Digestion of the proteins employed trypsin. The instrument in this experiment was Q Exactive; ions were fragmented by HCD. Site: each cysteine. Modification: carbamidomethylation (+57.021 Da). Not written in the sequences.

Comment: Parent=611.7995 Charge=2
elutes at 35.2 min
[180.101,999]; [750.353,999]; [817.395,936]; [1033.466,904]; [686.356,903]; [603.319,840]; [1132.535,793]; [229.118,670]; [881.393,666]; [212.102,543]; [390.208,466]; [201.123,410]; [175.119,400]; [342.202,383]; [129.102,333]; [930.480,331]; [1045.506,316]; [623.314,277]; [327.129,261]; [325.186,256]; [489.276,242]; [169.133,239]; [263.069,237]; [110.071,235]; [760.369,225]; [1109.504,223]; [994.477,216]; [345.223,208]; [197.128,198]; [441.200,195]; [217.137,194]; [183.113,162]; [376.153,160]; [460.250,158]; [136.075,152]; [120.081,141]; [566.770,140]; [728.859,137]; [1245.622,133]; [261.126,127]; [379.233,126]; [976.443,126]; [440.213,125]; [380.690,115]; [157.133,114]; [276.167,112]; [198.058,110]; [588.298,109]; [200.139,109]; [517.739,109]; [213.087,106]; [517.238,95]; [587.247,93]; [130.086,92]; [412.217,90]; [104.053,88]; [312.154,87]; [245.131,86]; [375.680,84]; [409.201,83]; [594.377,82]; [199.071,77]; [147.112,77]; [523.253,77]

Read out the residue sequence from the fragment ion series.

Precursor (2+) at m/z 611.7995: neutral mass 1221.584 Da.

Start at 19.018 (water plus a proton) and follow the y series from the C-terminus:
y1 175.119: +156.101 = R
y2 276.167: +101.048 = T
y3 390.208: +114.041 = N
y4 489.276: +99.068 = V
y5 603.319: +114.043 = N
y6 750.353: +147.034 = M(+15.99)
y7 881.393: +131.040 = M
y8 994.477: +113.084 = L/I
y9 1109.504: +115.027 = D
Last y -> MH+ (whole peptide): 113.09 = L/I

b series (read from the N-terminus; start 1.007, a proton):
b2 229.118: +228.111 = a gap that may be D + L/I, or E + V, or M + P (this step gives no order)
b3 342.202: +113.084 = L/I

We match the spectrum to LDLMM[Oxidation]NVNTR, calculated mass 1221.585 Da. The steps do not tell L from I, so the letters chosen there are not shown by the ladders.

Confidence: high
Peak assignments: {"104.05": "imm(M)", "175.12": "y1", "201.12": "a2", "229.12": "b2", "276.17": "y2", "342.20": "b3", "375.68": "y6²⁺", "390.21": "y3", "409.20": "y7-CH4SO²⁺", "441.20": "y7²⁺", "489.28": "y4", "603.32": "y5", "686.36": "y6-CH4SO", "750.35": "y6", "817.40": "y7-CH4SO", "881.39": "y7", "930.48": "y8-CH4SO", "994.48": "y8", "1045.51": "y9-CH4SO", "1109.50": "y9"}